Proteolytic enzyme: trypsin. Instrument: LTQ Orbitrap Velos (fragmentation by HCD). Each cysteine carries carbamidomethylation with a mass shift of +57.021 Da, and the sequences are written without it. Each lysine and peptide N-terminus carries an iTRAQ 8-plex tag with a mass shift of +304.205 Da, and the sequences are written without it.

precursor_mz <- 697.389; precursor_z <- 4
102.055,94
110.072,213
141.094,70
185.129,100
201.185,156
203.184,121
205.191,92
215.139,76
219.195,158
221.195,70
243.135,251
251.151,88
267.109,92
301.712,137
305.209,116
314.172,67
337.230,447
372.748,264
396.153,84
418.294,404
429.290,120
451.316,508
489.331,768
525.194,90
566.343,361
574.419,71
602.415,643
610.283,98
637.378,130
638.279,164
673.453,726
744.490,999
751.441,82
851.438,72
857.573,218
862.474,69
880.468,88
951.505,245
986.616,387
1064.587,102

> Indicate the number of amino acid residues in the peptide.
20 amino acid residues.

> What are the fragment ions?
- immonium E, 102.055
- immonium H, 110.072
- int(AI), 185.129
- int(LE-CO), 215.139
- int(LE), 243.135
- int(HL), 251.151
- int(EH), 267.109
- intact tag, 305.209
- int(ALE), 314.172
- int(EEH), 396.153
- b1, 418.294
- y1, 451.316
- b2, 489.331
- int(EEEH), 525.194
- y2, 566.343
- a3, 574.419
- b3, 602.415
- y3, 637.378
- b4, 673.453
- b5, 744.490
- y12++, 851.438
- b6, 857.573
- y5, 880.468
- y6, 951.505
- b7, 986.616
- y7, 1064.587

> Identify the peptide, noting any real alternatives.
IAIAALEVLEEEHLAENADK (0.99)